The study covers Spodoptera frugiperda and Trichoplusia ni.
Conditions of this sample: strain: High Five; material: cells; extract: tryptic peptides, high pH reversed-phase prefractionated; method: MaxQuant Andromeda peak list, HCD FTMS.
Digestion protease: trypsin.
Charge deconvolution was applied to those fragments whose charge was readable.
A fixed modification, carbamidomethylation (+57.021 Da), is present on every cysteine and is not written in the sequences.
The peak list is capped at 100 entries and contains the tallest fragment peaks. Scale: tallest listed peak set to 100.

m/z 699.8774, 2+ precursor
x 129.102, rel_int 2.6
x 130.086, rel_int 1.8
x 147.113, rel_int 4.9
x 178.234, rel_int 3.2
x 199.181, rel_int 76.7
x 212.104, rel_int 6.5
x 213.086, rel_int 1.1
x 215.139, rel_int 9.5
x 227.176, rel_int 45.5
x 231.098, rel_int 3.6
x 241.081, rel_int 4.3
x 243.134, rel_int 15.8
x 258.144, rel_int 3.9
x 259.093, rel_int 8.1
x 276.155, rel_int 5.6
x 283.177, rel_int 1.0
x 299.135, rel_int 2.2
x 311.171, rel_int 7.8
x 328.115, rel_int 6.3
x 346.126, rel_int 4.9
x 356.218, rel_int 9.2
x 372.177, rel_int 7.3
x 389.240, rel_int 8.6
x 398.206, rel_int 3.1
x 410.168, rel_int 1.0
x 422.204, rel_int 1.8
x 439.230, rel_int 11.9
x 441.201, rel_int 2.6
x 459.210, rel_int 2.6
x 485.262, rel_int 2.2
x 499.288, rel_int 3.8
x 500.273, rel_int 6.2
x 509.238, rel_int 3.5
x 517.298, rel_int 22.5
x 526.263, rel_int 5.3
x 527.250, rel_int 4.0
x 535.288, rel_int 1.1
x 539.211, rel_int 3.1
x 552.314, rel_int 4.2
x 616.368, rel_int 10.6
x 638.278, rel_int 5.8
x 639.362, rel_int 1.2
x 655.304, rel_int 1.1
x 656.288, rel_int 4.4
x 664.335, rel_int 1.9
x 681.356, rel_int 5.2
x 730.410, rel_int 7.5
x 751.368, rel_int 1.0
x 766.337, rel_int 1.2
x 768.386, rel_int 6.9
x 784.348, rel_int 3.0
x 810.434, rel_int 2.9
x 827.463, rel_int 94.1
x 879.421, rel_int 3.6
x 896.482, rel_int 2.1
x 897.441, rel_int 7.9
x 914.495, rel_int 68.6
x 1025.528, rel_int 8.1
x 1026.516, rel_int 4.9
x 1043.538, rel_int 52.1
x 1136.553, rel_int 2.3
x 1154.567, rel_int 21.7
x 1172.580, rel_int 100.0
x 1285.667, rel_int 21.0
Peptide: ILEESPNVQLEK
Chance of being right: 0.99
Modified residues: none
Share of listed intensity explained: 91%
Bonds covered: 11 of 11
From protein: Protein FAN-like (LOC113493232, A0A7E5VF10)
Protein's organism: Trichoplusia ni
Measured neutral mass: 1397.740 Da
Stretches of unproven order: none
Interpreted peaks: 129.102 -> y1-H2O | 130.086 -> y1-NH3 | 147.113 -> y1 | 199.181 -> a2 | 212.104 -> int PN | 215.139 -> int LE-CO | 227.176 -> b2 | 231.098 -> int EE-CO | 241.081 -> int EE-H2O | 243.134 -> int LE | 258.144 -> y2-H2O | 259.093 -> int EE | 276.155 -> y2 | 299.135 -> int SPN | 311.171 -> int PNV | 328.115 -> int EES-H2O | 346.126 -> int EES | 356.218 -> b3 | 372.177 -> int LEE | 389.240 -> y3 | 398.206 -> int SPNV | 439.230 -> int PNVQ | 459.210 -> int LEES | 485.262 -> b4 | 499.288 -> y4-H2O | 500.273 -> y4-NH3 | 517.298 -> y4 | 552.314 -> int PNVQL | 616.368 -> y5 | 681.356 -> int PNVQLE | 730.410 -> y6 | 810.434 -> y7-NH3 | 827.463 -> y7 | 896.482 -> y8-H2O | 914.495 -> y8 | 1025.528 -> y9-H2O | 1026.516 -> y9-NH3 | 1043.538 -> y9 | 1154.567 -> y10-H2O | 1172.580 -> y10 | 1285.667 -> y11